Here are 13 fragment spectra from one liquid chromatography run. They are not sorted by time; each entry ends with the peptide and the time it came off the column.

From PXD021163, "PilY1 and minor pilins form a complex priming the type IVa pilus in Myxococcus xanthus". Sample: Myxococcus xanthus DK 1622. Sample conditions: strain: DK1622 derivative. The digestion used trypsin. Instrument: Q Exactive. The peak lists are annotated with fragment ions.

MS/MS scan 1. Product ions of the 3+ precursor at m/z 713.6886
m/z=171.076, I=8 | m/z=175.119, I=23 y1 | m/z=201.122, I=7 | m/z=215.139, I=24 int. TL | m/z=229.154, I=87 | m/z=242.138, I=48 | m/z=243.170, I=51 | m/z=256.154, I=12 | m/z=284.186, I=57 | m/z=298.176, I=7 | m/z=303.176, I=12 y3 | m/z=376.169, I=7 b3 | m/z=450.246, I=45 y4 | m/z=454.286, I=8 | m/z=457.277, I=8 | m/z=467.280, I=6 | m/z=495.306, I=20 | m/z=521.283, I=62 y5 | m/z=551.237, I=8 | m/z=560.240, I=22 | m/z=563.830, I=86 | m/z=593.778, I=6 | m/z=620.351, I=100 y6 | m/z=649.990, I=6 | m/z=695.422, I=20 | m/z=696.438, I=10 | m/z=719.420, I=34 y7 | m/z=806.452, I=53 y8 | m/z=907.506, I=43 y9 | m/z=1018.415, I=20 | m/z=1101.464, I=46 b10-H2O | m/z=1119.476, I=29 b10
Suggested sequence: MPFPNTNSETLTSVVAFGAR (99%)
Elution time: 57.8 minutes

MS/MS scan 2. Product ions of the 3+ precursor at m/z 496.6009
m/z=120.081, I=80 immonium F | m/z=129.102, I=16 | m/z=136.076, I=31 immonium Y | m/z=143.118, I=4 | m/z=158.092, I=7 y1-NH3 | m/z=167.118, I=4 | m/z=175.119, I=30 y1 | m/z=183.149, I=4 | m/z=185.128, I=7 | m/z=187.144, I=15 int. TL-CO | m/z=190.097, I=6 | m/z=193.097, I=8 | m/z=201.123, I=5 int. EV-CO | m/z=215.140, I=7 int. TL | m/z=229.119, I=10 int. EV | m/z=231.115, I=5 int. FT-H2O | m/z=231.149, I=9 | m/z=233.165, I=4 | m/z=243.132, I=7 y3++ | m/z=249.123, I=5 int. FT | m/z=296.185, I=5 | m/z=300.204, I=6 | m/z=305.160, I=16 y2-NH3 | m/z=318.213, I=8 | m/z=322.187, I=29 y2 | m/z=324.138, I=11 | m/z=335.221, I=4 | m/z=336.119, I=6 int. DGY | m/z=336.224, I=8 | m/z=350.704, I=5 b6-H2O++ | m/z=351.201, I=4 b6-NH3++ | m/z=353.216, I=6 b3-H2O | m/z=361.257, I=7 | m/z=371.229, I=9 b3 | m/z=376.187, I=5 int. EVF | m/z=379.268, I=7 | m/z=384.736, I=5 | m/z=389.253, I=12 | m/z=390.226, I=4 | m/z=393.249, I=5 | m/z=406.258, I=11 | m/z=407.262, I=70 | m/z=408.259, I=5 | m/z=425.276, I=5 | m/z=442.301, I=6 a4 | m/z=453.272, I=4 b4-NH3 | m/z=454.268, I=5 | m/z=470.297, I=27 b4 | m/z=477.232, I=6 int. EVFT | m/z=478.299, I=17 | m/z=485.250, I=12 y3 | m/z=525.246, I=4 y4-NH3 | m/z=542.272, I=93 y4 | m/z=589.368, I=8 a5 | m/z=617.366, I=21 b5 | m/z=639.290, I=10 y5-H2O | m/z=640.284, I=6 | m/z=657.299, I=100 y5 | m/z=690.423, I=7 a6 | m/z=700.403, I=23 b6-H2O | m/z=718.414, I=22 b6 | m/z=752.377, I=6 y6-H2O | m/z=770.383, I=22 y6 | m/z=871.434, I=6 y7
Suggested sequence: KLEVFTLDGYFR (99%)
Elution time: 52.7 minutes

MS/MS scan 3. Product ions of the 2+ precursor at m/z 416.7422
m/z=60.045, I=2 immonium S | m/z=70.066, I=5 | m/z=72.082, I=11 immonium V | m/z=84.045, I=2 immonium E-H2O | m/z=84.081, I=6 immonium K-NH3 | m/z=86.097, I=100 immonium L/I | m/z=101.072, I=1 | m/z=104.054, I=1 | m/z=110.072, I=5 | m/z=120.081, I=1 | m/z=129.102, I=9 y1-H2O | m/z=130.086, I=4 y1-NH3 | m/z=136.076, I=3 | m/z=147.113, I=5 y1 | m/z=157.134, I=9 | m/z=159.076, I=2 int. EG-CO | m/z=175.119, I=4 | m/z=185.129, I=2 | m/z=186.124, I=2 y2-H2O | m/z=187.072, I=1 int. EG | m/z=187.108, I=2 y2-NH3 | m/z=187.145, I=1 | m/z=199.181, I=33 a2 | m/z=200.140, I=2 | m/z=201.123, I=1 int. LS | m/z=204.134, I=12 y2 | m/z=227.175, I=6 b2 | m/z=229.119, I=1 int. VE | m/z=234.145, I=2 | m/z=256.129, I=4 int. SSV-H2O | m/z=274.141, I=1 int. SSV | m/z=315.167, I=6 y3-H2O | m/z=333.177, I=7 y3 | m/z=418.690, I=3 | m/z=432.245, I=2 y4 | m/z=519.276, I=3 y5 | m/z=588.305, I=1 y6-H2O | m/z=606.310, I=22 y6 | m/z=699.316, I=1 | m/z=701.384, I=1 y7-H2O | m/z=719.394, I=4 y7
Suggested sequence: LLSSVEGK (99%)
Elution time: 14.3 minutes

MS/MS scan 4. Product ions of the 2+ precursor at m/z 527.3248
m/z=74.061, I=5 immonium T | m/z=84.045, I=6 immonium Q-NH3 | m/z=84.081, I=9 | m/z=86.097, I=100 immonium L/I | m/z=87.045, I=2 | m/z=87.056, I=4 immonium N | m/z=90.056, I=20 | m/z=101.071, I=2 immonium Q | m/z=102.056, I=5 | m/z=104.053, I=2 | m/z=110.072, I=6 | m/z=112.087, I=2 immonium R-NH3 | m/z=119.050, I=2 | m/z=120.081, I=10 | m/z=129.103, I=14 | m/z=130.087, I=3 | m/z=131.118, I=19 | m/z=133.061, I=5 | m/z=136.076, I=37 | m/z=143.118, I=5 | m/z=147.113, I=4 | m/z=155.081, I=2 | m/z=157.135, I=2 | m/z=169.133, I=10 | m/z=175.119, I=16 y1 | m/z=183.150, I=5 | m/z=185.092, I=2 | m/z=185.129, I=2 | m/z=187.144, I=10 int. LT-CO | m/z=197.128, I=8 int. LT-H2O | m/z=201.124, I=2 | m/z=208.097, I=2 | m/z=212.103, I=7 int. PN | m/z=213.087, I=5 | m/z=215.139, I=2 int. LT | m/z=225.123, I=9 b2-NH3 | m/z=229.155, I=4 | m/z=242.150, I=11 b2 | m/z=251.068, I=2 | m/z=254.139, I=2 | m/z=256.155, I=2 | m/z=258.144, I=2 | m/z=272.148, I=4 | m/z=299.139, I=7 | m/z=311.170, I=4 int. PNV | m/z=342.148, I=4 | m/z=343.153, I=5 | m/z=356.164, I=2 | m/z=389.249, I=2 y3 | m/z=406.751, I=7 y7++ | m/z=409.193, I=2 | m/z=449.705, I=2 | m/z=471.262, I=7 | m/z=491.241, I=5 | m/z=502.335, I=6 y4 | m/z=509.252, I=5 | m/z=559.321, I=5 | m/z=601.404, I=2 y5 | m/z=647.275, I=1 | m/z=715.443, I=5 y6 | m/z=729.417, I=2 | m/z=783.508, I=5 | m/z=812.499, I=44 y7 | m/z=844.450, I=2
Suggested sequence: LQPNVLTLR (99%)
Elution time: 37.5 minutes

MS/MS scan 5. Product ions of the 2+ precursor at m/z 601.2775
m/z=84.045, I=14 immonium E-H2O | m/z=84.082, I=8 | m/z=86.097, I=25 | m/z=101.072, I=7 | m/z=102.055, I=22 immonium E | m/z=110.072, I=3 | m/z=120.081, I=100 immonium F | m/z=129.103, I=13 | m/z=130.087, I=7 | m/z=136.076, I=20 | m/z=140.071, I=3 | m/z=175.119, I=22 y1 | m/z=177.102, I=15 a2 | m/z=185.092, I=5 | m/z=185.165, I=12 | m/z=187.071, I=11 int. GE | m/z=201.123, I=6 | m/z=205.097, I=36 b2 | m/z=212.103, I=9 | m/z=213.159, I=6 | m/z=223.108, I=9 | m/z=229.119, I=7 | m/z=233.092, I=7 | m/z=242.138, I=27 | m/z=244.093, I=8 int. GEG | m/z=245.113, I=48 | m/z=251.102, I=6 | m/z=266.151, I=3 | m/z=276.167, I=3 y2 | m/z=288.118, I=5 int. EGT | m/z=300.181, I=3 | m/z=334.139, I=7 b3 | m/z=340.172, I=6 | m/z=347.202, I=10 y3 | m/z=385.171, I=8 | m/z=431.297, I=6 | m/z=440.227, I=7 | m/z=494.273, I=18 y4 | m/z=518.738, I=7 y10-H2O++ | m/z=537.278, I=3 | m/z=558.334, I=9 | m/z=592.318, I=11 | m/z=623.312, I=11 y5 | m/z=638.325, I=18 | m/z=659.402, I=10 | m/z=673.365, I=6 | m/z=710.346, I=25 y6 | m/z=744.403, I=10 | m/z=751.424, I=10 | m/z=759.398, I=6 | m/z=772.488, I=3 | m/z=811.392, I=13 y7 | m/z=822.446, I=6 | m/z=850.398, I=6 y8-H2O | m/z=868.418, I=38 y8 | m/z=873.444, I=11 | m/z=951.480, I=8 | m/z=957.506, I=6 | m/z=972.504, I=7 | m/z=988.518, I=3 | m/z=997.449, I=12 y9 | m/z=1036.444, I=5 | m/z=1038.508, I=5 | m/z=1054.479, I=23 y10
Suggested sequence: FGEGTSEFATR (99%)
Elution time: 22.4 minutes

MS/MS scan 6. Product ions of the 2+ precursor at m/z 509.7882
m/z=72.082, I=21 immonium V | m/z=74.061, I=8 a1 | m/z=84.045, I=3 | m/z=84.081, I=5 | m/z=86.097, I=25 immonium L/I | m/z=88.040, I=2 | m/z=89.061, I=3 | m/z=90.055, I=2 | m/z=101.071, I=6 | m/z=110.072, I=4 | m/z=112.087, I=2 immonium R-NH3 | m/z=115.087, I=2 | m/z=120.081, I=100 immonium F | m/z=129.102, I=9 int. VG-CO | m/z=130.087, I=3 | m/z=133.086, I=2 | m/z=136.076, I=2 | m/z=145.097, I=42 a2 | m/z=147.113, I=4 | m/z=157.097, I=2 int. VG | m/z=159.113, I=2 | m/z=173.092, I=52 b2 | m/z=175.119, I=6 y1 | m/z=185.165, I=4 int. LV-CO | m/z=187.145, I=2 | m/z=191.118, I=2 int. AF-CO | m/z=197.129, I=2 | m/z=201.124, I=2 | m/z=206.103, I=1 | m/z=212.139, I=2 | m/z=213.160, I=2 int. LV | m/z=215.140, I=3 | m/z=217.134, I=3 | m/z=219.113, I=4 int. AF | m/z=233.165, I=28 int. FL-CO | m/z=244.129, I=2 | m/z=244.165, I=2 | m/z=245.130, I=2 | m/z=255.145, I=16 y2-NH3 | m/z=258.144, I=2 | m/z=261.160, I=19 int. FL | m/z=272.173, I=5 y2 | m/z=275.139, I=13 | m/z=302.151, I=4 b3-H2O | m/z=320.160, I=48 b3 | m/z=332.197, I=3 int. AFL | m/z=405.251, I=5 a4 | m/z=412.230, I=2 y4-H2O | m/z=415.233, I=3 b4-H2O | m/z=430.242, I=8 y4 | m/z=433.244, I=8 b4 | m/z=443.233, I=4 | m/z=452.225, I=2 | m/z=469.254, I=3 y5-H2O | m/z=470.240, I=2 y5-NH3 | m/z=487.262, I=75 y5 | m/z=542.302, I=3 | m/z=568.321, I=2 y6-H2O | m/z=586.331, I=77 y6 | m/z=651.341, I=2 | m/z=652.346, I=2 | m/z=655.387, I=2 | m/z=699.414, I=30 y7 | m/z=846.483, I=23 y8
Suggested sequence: TAFLVGGTPR (99%)
Elution time: 30.7 minutes

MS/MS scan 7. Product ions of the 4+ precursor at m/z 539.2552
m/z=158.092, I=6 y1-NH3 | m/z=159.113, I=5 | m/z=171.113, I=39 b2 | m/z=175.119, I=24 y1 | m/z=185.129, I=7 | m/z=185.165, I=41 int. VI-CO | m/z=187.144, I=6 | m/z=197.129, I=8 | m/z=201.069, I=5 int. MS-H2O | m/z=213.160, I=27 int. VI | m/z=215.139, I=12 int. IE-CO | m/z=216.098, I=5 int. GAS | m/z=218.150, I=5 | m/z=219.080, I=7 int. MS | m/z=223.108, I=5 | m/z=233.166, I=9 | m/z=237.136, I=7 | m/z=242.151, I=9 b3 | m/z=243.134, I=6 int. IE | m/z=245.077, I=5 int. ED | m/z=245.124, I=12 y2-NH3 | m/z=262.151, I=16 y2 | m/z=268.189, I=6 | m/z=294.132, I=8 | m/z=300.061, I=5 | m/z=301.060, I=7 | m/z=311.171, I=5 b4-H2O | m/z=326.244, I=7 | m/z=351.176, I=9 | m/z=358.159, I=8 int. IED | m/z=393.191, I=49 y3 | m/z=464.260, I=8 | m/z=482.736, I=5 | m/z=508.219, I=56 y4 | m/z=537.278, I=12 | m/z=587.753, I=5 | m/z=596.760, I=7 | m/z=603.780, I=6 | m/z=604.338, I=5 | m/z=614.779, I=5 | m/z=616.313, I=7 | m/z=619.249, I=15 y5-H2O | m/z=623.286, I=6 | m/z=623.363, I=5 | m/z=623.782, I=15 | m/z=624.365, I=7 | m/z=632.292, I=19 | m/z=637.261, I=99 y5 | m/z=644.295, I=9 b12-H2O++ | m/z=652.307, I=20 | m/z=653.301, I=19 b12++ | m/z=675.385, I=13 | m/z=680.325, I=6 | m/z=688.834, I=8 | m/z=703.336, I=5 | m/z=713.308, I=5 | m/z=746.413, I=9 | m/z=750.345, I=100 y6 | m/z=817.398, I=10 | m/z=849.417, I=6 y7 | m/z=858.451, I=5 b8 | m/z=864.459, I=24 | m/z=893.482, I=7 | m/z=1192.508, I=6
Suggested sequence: LGASYTHKDMNSVIEDMSR (99%)
Elution time: 36.6 minutes

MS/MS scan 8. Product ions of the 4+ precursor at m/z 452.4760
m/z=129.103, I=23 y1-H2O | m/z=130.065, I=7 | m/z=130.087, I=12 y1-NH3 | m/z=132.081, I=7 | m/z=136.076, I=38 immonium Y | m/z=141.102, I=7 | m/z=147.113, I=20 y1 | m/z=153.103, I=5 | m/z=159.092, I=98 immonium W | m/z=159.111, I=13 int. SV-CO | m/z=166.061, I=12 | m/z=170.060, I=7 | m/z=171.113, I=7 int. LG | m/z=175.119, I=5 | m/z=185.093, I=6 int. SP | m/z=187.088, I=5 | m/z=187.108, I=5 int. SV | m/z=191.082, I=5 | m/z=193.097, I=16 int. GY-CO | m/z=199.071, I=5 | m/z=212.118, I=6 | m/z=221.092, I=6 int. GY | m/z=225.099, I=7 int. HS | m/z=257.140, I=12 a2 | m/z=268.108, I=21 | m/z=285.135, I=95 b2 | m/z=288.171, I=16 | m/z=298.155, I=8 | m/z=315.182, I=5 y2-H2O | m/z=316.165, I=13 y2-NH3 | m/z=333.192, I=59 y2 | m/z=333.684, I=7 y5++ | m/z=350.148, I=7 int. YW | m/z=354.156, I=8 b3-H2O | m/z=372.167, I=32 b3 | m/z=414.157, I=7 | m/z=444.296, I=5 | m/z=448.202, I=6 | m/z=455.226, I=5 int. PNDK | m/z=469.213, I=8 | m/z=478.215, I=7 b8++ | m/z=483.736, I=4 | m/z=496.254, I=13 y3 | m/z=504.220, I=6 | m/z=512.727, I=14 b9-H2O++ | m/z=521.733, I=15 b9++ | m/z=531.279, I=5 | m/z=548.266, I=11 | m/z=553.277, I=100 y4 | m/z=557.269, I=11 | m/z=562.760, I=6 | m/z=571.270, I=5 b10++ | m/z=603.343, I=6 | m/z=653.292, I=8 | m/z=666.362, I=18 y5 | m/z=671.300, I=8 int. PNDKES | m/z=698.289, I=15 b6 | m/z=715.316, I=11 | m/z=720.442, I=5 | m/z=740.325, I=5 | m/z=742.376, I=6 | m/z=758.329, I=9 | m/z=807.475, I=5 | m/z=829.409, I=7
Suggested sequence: FHSPNDKESVLGYWK (99%)
Elution time: 32.3 minutes

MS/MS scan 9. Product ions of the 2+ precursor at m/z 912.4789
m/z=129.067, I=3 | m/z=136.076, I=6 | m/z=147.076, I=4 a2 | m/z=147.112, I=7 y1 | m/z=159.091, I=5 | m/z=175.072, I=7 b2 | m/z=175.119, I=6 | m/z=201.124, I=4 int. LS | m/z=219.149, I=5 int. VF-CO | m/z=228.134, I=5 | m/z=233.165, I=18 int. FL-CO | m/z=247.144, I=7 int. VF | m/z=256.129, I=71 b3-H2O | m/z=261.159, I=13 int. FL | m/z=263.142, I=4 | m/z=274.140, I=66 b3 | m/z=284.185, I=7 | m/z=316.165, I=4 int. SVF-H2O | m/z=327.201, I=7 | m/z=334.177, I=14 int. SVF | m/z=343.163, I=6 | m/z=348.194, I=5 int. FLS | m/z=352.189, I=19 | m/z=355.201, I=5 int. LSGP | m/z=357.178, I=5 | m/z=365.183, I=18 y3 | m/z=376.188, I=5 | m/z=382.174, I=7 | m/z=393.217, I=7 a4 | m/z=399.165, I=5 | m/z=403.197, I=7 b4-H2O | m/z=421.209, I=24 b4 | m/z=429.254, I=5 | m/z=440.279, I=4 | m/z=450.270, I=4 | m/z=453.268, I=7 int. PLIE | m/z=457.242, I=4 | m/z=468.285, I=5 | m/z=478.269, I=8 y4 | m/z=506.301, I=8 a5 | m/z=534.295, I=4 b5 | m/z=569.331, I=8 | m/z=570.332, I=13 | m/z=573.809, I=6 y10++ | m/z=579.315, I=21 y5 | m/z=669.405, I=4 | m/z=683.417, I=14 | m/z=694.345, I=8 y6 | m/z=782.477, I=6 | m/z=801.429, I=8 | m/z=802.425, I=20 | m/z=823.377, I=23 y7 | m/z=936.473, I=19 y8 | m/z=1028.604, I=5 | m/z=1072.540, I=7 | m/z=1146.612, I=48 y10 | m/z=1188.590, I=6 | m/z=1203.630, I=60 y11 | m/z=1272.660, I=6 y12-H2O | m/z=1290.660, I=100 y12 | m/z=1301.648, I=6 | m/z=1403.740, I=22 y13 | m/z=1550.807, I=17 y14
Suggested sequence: SSVFLSGPLIEDTLSMK (99%)
Elution time: 64.1 minutes

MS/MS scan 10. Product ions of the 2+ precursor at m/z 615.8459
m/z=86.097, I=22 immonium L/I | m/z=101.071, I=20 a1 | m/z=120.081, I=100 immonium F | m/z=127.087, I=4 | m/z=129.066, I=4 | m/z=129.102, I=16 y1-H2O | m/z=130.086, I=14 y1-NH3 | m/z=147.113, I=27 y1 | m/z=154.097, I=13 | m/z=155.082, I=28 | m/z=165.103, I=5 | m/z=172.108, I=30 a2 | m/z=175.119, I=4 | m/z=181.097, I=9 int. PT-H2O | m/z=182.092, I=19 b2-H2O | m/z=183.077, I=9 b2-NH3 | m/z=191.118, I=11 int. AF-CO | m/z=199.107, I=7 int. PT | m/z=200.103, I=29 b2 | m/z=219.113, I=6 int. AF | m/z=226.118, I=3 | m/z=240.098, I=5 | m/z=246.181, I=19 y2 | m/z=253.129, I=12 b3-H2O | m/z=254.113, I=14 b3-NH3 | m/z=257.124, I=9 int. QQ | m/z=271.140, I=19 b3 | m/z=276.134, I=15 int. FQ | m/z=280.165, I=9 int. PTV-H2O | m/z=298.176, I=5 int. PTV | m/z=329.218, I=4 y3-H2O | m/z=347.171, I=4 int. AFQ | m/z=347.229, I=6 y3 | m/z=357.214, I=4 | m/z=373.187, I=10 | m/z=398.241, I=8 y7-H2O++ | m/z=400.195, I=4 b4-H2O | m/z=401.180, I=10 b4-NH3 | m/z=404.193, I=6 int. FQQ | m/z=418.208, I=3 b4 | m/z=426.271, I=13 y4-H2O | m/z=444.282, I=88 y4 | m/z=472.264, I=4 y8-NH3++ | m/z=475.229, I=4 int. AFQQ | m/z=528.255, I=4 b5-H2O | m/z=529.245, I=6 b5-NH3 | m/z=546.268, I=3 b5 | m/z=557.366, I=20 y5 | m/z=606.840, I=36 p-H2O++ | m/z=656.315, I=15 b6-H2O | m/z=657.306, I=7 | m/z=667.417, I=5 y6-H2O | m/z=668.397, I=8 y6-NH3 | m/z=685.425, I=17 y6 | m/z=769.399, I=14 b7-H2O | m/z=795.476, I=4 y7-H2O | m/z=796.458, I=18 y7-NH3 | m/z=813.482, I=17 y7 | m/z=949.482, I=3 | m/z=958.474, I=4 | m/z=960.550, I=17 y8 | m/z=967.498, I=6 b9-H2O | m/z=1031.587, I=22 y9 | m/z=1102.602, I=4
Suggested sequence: QAAFQQLPTVK (99%)
Elution time: 31.9 minutes

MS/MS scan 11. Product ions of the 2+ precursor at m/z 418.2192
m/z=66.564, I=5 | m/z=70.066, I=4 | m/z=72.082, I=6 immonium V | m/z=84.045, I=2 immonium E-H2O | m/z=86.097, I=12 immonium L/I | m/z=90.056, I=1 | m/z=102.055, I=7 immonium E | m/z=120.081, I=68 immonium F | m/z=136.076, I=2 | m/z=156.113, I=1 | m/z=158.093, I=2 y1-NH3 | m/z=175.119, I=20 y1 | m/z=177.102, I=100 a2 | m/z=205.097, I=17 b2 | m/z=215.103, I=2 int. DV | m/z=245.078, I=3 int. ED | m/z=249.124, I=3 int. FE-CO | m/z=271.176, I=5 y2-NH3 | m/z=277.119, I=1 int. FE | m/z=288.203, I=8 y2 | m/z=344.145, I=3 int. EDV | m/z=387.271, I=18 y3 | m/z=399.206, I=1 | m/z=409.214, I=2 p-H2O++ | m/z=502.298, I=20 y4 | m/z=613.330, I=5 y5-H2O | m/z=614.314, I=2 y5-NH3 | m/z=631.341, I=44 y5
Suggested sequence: GFEDVIR (99%)
Elution time: 30.1 minutes

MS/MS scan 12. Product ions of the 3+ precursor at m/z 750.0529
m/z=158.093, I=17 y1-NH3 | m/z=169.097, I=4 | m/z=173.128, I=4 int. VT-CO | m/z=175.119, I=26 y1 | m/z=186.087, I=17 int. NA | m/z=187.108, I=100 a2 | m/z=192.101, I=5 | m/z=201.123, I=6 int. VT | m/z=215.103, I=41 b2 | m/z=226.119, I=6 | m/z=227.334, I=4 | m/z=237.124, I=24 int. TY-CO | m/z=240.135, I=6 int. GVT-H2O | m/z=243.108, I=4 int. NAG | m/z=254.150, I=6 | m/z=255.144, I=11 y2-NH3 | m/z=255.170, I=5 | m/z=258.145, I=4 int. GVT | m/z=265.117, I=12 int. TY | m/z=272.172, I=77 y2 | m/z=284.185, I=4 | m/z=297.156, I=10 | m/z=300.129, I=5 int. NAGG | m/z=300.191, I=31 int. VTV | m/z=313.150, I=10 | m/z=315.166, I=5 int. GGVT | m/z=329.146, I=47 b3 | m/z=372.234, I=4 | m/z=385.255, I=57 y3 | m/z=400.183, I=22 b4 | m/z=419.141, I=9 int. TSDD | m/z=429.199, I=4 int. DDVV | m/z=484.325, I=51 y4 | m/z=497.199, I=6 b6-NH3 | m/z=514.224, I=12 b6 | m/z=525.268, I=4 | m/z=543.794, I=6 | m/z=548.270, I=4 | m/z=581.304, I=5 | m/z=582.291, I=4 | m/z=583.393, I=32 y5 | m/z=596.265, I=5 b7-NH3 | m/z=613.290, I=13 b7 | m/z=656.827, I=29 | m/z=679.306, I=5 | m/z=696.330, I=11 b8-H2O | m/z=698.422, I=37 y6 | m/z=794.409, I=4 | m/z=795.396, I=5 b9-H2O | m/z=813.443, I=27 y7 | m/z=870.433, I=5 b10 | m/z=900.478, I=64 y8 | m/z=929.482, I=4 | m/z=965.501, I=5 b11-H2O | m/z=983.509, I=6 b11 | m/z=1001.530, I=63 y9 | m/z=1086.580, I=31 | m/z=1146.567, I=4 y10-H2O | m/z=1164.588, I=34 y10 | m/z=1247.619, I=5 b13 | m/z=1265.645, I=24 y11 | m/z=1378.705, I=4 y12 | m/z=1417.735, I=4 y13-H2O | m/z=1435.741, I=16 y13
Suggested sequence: DVNAGGVTVGLTYTSDDVVLPR (99%)
Elution time: 52.1 minutes

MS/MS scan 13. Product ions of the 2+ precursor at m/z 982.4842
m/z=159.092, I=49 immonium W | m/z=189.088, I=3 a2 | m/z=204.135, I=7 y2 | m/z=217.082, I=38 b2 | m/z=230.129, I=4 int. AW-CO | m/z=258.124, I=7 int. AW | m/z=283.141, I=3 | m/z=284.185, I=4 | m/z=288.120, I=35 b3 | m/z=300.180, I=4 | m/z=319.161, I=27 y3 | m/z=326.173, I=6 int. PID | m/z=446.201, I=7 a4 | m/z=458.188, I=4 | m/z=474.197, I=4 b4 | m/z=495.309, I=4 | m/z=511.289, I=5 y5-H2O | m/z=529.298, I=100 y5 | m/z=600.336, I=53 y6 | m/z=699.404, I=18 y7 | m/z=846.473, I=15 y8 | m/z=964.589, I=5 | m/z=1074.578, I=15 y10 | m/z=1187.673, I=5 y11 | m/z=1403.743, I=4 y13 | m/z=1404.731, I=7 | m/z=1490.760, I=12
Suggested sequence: SEAWSTDLDLFVAPIDGK (99%)
Elution time: 66.8 minutes